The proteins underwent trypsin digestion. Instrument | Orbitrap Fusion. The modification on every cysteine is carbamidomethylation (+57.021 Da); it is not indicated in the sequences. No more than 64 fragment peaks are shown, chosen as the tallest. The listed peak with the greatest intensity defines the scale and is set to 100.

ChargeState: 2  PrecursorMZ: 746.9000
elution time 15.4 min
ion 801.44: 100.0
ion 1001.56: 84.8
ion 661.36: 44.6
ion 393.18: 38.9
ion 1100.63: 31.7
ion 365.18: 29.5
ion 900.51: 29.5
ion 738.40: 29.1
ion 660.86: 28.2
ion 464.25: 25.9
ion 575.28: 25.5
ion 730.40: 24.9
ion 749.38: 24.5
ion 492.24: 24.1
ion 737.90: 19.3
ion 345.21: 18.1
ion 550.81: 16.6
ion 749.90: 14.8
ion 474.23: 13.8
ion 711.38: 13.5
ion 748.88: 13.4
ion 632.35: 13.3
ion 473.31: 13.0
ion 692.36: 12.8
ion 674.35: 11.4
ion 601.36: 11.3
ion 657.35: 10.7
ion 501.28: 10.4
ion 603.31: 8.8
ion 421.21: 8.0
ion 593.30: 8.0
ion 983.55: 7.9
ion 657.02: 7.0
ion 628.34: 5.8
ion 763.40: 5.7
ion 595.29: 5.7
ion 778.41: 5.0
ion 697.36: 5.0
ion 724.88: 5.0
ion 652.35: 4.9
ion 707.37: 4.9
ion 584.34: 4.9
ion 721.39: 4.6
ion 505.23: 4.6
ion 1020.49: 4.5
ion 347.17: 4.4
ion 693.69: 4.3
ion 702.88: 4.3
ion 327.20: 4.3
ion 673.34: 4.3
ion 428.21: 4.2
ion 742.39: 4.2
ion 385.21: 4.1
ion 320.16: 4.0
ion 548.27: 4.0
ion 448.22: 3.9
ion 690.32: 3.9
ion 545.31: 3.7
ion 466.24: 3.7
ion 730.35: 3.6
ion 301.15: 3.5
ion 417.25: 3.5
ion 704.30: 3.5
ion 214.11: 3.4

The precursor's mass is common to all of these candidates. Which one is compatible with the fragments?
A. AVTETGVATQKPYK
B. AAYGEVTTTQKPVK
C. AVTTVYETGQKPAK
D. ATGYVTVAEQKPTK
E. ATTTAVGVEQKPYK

It is D, ATGYVTVAEQKPTK. b and y ions that find a matching peak: 1 for A, 1 for B, 1 for C, 19 for D and 2 for E.

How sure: secure
Marked peaks: 801.44 [y7] | 1001.56 [y9] | 661.36 [y12^2 13C] | 393.18 [b4] | 1100.63 [y10] | 365.18 [a4] | 900.51 [y8] | 738.40 [precursor-NH3^2] | 660.86 [y12^2] | 464.25 [a5] | 575.28 [b6-H2O] | 730.40 [y6] | 492.24 [b5] | 737.90 [precursor-H2O^2] | 345.21 [y3] | 550.81 [y10^2] | 474.23 [b5-H2O] | 711.38 [y13^2] | 632.35 [y11^2] | 473.31 [y4] | 692.36 [b7] | 674.35 [b7-H2O] | 601.36 [y5] | 501.28 [y9^2] | 421.21 [TGYV internal] | 593.30 [b6] | 983.55 [y9-H2O] | 763.40 [b8] | 652.35 [y12-NH3^2] | 584.34 [y5-NH3] | 1020.49 [b10] | 702.88 [y13-NH3^2] | 327.20 [y3-H2O] | 428.21 [VAEQ internal]